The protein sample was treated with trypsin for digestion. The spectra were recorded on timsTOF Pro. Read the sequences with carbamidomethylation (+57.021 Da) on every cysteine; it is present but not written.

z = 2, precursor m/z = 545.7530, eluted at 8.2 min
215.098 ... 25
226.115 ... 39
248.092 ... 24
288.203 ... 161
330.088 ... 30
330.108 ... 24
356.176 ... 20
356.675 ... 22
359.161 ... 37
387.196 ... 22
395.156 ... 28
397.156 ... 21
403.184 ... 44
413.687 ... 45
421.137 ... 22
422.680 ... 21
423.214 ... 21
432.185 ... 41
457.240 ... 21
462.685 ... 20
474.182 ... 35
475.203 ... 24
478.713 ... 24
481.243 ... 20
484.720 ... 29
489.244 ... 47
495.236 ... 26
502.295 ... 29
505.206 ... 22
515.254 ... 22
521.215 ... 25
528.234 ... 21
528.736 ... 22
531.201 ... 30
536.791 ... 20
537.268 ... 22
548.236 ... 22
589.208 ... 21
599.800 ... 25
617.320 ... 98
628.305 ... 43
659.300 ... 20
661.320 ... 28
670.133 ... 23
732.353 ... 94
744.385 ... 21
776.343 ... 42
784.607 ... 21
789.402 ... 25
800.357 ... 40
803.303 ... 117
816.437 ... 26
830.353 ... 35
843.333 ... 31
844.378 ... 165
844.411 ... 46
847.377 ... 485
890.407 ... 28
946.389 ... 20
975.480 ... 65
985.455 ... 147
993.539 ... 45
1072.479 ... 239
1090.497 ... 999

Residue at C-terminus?
Arginine (R).

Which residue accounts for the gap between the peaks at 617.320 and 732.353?
The gap is 115.033, which matches aspartate (D), residue mass 115.027.

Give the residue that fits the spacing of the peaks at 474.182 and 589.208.
The spacing of 115.026 matches aspartate (D), whose residue mass is 115.027.

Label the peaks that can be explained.
- y2 +LR, 288.20
- y4 +VD, 502.30
- y5 +D, 617.32
- y6 +D, 732.35
- y7 +D, 847.38
- y8 +K, 975.48
- b3 +DKD, 359.16
- b4 +D, 474.18
- b5 +D, 589.21
- b7 +VD, 803.30
- y7-NH3, 830.35
- b2-H2O, 226.12
- p, 1090.50

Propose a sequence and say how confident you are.
DKDDDVDLR (0.99)

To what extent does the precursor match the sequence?
The mass error is -2.2 ppm, as the calculated m/z is 545.7542.

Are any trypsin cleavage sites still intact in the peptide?
1 missed, following K2.